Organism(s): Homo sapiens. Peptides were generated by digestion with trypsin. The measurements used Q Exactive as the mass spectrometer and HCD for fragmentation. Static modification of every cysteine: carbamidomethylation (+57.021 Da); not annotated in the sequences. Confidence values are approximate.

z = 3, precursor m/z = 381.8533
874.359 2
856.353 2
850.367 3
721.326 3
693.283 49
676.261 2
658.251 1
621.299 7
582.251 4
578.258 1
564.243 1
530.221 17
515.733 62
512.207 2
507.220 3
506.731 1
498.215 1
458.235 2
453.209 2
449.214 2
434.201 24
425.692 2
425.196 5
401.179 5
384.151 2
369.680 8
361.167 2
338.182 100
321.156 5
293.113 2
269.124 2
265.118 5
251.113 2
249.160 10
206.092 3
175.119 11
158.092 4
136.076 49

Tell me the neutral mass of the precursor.
Neutral mass = 3 × (m/z − 1.00728) = 1142.538 Da.

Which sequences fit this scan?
{"LYEREDYR": "99%"}

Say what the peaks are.
136.076 is Y immonium, 158.092 is y1-NH3, 175.119 is y1, 249.160 is a2, 265.118 is internal-YE-CO, 293.113 is internal-YE, 321.156 is y2-NH3, 338.182 is y2, 361.167 is y5-NH3++, 369.680 is y5++, 401.179 is internal-RED, 425.196 is y6-H2O++, 425.692 is y6-NH3++, 434.201 is y6++, 449.214 is internal-YER, 453.209 is y3, 506.731 is y7-H2O++, 507.220 is y7-NH3++, 515.733 is y7++, 530.221 is internal-ERED, 564.243 is y4-H2O, 578.258 is internal-YERE, 582.251 is y4, 721.326 is y5-NH3, 850.367 is y6-NH3